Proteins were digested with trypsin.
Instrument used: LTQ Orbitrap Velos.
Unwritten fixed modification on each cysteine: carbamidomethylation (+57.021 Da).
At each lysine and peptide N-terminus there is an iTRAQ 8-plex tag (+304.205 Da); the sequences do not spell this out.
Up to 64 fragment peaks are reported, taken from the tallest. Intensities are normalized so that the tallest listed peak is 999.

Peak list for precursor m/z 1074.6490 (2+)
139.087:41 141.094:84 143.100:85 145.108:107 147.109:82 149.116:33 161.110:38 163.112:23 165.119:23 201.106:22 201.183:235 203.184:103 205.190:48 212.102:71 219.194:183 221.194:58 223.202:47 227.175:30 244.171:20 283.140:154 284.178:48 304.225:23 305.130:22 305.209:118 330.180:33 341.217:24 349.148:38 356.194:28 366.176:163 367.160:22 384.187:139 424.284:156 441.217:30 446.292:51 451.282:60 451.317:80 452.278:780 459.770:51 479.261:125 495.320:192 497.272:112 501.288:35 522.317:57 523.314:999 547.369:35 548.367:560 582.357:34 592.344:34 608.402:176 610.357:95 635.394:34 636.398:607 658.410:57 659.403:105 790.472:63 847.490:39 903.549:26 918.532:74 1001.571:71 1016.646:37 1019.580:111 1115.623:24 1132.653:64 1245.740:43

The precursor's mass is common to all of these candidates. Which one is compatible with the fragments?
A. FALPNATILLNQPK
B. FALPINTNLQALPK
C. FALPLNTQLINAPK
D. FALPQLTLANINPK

The peptide is FALPNATILLNQPK (A). b and y ions matched in the spectrum: 13 for A, 5 for B, 5 for C and 5 for D.

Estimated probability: 0.99
Labelled peaks: 212.102 is internal PN, 227.175 is internal IL, 283.140 is internal PNA, 305.209 is intact tag, 341.217 is internal LLN, 384.187 is internal PNAT, 424.284 is a1+, 451.317 is y1+, 452.278 is b1+, 495.320 is a2+, 497.272 is internal PNATI, 523.314 is b2+, 548.367 is y2+, 608.402 is a3+, 636.398 is b3+, 658.410 is y3-H2O+, 659.403 is y3-NH3+, 790.472 is y4+, 847.490 is b5+, 903.549 is y5+, 918.532 is b6+, 1001.571 is b7-H2O+, 1016.646 is y6+, 1019.580 is b7+, 1115.623 is b8-NH3+, 1132.653 is b8+, 1245.740 is b9+